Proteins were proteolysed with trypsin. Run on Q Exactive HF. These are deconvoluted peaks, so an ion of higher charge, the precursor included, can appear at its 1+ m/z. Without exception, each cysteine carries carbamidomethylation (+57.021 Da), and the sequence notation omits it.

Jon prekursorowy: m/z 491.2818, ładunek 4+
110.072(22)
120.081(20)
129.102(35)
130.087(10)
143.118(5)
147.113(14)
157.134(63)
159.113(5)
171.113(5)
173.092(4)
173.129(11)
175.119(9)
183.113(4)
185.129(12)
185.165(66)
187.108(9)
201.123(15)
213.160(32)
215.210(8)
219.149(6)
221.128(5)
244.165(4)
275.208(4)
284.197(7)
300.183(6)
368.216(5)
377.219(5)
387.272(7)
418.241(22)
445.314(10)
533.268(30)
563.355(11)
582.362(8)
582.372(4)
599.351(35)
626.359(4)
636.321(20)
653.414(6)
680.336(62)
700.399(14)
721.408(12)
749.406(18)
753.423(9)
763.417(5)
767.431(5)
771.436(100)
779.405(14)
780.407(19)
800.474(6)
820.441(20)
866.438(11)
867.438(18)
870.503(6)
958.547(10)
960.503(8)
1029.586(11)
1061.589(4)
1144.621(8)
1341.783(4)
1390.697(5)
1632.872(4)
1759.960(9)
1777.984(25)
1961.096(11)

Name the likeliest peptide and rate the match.
AIADRVHGLAGTFAHGLKK
Est. probability: 99%

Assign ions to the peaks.
157.134 is a2+; 129.102 is y1-H2O+; 1777.984 is y17+; 110.072 is imm H; 820.441 is b8+; 120.081 is imm F; 147.113 is y1+; 779.405 is b16-NH3++; 185.129 is b2+; 1029.586 is y10+; 445.314 is y4+; 958.547 is y9+; 130.087 is y1-NH3+; 1759.960 is y17-H2O+; 1144.621 is b12-H2O+; 653.414 is y6+; 800.474 is y7+; 763.417 is b7+; 275.208 is y2+; 582.372 is y5+; 626.359 is b6+; 1061.589 is b11+